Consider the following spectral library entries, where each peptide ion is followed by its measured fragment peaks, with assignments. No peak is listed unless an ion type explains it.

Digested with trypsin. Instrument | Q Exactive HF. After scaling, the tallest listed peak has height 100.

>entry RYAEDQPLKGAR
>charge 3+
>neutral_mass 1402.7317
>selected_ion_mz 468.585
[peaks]
- 136.076 (100.0) (immonium Y)
- 175.119 (39.2) (y1)
- 635.277 (37.1) (b5)
- 431.273 (29.1) (y4)
- 303.177 (20.9) (y3)
- 641.405 (19.1) (y6)
- 544.355 (15.5) (y5)
- 763.339 (13.8) (b6)
- 520.253 (13.0) (b4)
- 158.092 (11.4) (y1-NH3)
- 391.207 (11.1) (b3)
Probability: 0.99

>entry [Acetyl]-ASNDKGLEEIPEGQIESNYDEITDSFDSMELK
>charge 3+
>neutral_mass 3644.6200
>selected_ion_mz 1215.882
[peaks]
- 412.183 (100.0) (PEGQ internal)
- 1172.511 (54.8) (y10)
- 607.313 (50.4) (y5)
- 956.438 (40.0) (y8)
- 986.459 (39.8) (b9)
- 1099.524 (38.8) (b10)
- 227.102 (35.6) (PE internal)
- 525.266 (35.4) (PEGQI internal)
- 260.197 (34.0) (y2)
- 301.150 (33.2) (DKG internal)
- 654.310 (32.0) (b12-H2O++)
- 284.124 (26.3) (PEG internal)
- 728.361 (26.1) (b7)
- 722.336 (24.6) (y6)
- 129.102 (23.1) (y1-H2O)
- 371.230 (20.4) (y3-H2O)
- 389.239 (19.3) (y3)
- 147.113 (18.7) (y1)
- 615.283 (18.7) (b6)
- 1529.674 (18.7) (y13)
- 199.108 (18.4) (PE-CO internal)
- 520.281 (18.2) (y4)
- 857.396 (17.7) (b8)
- 186.087 (17.0) (GQ internal)
- 1285.593 (16.9) (y11)
- 869.411 (15.8) (y7)
- 243.134 (15.8) (LE internal)
- 317.109 (15.3) (SND internal)
- 1081.519 (15.2) (b10-H2O)
- 969.443 (14.7) (b9-H2O M+1)
- 1414.621 (14.0) (y12)
- 136.076 (13.6) (immonium Y)
- 968.444 (13.5) (b9-H2O)
Probability: 0.85
Other contenders: ASNDK[Acetyl]GLEEIPEGQIESNYDEITDSFDSMELK 0.15

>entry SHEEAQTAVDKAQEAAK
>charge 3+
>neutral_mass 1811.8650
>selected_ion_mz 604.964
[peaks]
- 129.102 (100.0) (y1-H2O)
- 225.098 (55.0) (b2)
- 147.113 (21.9) (y1)
- 130.086 (21.1) (y1-NH3)
- 483.186 (19.3) (b4)
- 860.434 (15.9) (y8)
- 354.139 (15.7) (b3)
- 682.280 (12.0) (b6)
- 554.217 (11.7) (b5)
- 201.123 (11.5) (y2-NH3)
- 617.328 (11.4) (y6)
- 218.150 (10.7) (y2)
Probability: 0.99

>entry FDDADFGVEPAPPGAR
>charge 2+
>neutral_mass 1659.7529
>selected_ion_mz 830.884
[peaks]
- 665.373 (100.0) (y7)
- 120.081 (63.8) (immonium F)
- 950.508 (39.8) (y10)
- 497.284 (37.4) (y5)
- 794.412 (36.4) (y8)
- 378.129 (32.9) (b3)
- 480.257 (32.3) (y5-NH3)
- 1097.567 (25.2) (y11)
- 263.102 (22.8) (b2)
- 235.106 (22.1) (a2)
- 175.119 (21.3) (y1)
- 302.099 (14.3) (DDA internal)
- 564.193 (12.3) (b5)
- 893.478 (11.4) (y9)
- 231.061 (11.0) (DD internal)
- 417.127 (10.2) (DDAD internal)
- 1212.583 (10.2) (y12)
- 187.071 (7.9) (DA internal)
- 155.080 (6.8) (PG internal)
- 159.076 (6.5) (DA-CO internal)
Probability: 0.99